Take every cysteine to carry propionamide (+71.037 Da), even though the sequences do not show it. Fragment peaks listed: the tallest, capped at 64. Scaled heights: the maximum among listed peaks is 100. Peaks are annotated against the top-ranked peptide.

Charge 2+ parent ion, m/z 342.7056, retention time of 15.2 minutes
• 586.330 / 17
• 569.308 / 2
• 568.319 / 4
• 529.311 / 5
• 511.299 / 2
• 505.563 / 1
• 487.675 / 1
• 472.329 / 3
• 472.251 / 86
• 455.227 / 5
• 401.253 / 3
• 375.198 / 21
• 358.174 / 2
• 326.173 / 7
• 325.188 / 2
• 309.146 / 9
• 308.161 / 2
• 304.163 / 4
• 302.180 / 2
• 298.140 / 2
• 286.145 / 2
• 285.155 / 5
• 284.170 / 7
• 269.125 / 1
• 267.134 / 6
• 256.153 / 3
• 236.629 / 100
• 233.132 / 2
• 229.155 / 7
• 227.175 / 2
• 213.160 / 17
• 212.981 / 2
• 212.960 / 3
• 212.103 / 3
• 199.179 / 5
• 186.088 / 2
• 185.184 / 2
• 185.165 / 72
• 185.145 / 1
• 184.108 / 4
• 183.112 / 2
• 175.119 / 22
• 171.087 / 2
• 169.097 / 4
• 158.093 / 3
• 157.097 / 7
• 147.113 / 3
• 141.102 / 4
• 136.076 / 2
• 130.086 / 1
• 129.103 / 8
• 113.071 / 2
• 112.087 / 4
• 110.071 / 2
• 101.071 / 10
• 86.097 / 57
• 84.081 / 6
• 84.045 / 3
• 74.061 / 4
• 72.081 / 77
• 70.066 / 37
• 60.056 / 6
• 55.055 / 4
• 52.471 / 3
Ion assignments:
147.11 → y1 +K
375.20 → y4 +GNG
472.25 → y5 +P
236.63 → y5^2
213.16 → b2 +VI
129.10 → y1-H2O
130.09 → y1-NH3
358.17 → y4-NH3
455.23 → y5-NH3
185.17 → a2
269.13 → int. PGN
70.07 → imm P
72.08 → imm V
84.08 → imm K-NH3
86.10 → imm L/I
Ranking: {"VIPGNGK": "about even, 55%"}

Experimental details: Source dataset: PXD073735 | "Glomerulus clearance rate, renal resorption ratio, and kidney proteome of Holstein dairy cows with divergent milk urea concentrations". Sampled organism(s): Bos taurus. Sample details: strain: German Holstein; material: kidney cortex and medulla; medium: total mixed ration, 15% crude protein. Protease for the digest: trypsin. For these measurements the instrument was Q Exactive HF.